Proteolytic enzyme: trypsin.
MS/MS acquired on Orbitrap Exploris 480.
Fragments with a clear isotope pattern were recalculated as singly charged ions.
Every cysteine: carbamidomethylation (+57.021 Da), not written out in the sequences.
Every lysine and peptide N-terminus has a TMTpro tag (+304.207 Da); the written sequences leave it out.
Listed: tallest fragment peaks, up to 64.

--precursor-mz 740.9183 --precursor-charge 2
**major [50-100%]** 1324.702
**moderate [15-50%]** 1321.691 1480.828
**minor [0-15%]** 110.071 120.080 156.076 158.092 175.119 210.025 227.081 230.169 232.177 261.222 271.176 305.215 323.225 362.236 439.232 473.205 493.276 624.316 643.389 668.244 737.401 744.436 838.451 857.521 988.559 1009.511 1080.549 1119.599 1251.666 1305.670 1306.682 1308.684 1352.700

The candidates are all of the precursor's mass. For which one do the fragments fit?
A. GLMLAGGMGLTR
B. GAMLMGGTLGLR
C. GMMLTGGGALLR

Chosen: C (GMMLTGGGALLR). Matching b and y ions: 3 for A, 3 for B and 13 for C.

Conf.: 0.99
Matched peaks: 158.092 [y1-NH3], 175.119 [y1], 271.176 [y2-NH3], 305.215 [whole tag], 362.236 [b1], 493.276 [b2], 624.316 [b3], 643.389 [y7], 737.401 [b4], 744.436 [y8], 838.451 [b5], 857.521 [y9], 988.559 [y10], 1009.511 [b8], 1080.549 [b9], 1119.599 [y11], 1480.828 [precursor]